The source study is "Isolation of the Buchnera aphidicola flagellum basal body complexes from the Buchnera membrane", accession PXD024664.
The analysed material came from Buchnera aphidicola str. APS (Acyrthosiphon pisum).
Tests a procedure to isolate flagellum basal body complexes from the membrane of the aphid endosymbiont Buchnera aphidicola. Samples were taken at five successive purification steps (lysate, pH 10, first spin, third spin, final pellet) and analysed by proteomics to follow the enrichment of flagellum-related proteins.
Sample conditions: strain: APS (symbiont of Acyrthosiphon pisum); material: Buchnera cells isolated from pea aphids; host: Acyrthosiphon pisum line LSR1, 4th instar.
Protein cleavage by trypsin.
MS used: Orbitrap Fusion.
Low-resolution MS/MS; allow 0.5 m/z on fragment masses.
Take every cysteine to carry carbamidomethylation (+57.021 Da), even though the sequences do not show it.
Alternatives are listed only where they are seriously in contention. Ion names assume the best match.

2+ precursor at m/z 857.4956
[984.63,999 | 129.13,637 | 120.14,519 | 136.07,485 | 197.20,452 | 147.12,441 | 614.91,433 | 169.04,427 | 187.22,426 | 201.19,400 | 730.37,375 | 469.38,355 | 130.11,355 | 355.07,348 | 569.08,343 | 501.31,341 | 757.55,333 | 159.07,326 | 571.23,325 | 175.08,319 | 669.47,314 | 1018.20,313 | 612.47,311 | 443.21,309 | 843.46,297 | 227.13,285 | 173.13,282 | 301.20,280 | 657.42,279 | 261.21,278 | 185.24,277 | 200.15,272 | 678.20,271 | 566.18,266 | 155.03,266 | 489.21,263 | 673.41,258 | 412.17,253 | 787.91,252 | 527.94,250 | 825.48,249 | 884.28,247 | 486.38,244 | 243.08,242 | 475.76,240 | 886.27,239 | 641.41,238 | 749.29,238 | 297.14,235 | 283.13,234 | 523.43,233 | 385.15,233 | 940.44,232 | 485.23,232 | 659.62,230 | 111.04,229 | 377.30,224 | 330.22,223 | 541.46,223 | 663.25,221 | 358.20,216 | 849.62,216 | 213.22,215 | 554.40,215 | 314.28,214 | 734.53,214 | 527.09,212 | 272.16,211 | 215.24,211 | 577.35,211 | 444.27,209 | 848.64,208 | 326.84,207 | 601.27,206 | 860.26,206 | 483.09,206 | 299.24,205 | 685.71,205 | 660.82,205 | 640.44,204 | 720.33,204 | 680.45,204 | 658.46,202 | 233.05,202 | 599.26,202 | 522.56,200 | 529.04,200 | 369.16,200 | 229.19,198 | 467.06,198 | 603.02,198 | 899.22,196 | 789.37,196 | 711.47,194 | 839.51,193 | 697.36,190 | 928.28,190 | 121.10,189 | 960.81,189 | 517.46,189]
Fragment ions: [(147.12, "y1 +K"), (501.31, "y5"), (984.63, "y10"), (614.91, "y12++ +MI"), (486.38, "b4"), (730.37, "b6 +MI"), (129.13, "y1-H2O"), (599.26, "b5-H2O"), (848.64, "parent-H2O++")]
Possible identities:
#1 KIEDMIPTATLGALLK (probable)
Modified residues: none | Molecular formula: C77H136N18O23S | Calculated mass: 1712.9746 Da | Precursor mass error: +1.2 ppm | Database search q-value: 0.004 | Neutral mass: 1712.977 Da | Order not shown by the fragments: K1-D4, M5-I6, P7-L11, G12-L15